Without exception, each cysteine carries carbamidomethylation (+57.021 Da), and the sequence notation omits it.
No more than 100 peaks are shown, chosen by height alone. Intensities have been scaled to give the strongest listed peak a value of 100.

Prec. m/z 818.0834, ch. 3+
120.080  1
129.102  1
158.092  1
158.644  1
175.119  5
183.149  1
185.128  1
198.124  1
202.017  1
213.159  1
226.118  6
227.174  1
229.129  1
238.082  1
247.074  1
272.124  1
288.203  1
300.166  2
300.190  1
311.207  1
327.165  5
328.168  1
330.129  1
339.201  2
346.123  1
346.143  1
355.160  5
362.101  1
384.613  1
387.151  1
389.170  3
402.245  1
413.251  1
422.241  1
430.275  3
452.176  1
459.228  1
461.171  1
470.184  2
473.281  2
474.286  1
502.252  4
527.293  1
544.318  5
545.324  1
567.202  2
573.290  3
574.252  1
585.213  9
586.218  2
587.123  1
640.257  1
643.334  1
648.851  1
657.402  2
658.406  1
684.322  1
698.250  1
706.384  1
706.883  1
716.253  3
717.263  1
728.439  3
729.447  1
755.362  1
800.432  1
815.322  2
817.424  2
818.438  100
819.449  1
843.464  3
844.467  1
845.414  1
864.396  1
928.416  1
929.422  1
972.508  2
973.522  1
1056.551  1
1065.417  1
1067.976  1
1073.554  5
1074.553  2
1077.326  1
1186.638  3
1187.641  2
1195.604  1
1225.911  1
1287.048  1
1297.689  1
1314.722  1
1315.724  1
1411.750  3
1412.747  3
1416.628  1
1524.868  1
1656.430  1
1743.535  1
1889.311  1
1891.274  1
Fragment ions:
y1: 175.119
y2: 288.203
y3: 402.245
y4: 473.281
y5: 544.318
y6: 657.402
y7: 728.439
y8: 843.464
y8(2+): 422.241
y9: 972.508
y10: 1073.554
y11: 1186.638
y13: 1411.750
y13(2+): 706.384
b4: 355.160
b5: 470.184
b6: 585.213
b7: 716.253
b8: 815.322
y1-NH3: 158.092
y5-NH3: 527.293
y12-H2O(2+): 648.851
b3-H2O: 238.082
b5-H2O: 452.176
b6-H2O: 567.202
a4: 327.165
int(AI): 185.128
int(PQ-CO): 198.124
int(VL): 213.159
int(PQ): 226.118
int(LL): 227.174
int(DM): 247.074
int(GVD): 272.124
int(VDD): 330.129
int(LPQ): 339.201
int(TED): 346.123
int(DMV): 346.143
int(DDM): 362.101
int(GVDD): 387.151
int(DMVL): 459.228
int(VDDM): 461.171
int(PQITED): 684.322
a4 M+1: 328.168
y4 M+1: 474.286
y5 M+1: 545.324
b6 M+1: 586.218
y6 M+1: 658.406
y13(2+) M+1: 706.883
y7 M+1: 729.447
y8 M+1: 844.467
y10 M+1: 1074.553
y11 M+1: 1187.641
y13 M+1: 1412.747
Peptide call: [-17.0265]-QSGVDDMVLLPQITEDAIAANLR
P(correct): 0.99
Mods: cyclisation to pyroglutamate on the N-terminus | Formula: C105H174N28O37S | Mass error: -1.3 ppm | Share of listed intensity explained: 41% | Protein match: Unconventional myosin-If (MYO1F, O00160) | Location: 16-38 | Measured neutral mass: 2451.228 Da

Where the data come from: Material from Homo sapiens was analysed. Recorded for this sample: clinical group: histologically normal; time: adult; material: CD8+ T cells; extract: SDS-PAGE gel protein fractionation; method: gel fractionation, LTQ Orbitrap Elite; fraction: 07. Protease used: trypsin. Method used for fragmentation: HCD.